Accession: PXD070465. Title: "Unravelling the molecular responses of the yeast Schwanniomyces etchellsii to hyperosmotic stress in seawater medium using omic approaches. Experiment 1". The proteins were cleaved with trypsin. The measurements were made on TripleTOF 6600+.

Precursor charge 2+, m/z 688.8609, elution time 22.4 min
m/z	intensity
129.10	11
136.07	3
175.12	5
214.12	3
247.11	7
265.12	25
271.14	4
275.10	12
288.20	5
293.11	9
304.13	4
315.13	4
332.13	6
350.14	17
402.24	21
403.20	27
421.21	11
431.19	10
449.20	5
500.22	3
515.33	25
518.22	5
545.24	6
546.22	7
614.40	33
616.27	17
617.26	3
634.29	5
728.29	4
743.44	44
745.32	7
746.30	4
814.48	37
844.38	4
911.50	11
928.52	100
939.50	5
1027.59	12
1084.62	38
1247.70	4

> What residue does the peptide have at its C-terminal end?
R, that is, arginine.

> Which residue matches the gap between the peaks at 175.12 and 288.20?
The gap equals 113.08 and corresponds to leucine or isoleucine (L/I), which has a residue mass of 113.08.

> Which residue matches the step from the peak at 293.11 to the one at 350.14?
Measured gap 57.03 versus residue mass 57.02: a match to glycine (G).

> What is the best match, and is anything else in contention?
EYGVNAEVINLR (prob. 99%)

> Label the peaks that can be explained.
- imm(Y), 136.07
- y1, 175.12
- internal VN, 214.12
- a2, 265.12
- internal GVN, 271.14
- b2-18, 275.10
- y2, 288.20
- b2, 293.11
- internal NAE, 315.13
- b3-18, 332.13
- b3, 350.14
- y3, 402.24
- a4, 421.21
- b4-18, 431.19
- b4, 449.20
- y4, 515.33
- b5-18, 545.24
- b5-17, 546.22
- y5, 614.40
- b6-18, 616.27
- b6-17, 617.26
- b6, 634.29
- y6, 743.44
- b7-18, 745.32
- b7-17, 746.30
- y7, 814.48
- b8-18, 844.38
- y8-17, 911.50
- y8, 928.52
- y9, 1027.59
- y10, 1084.62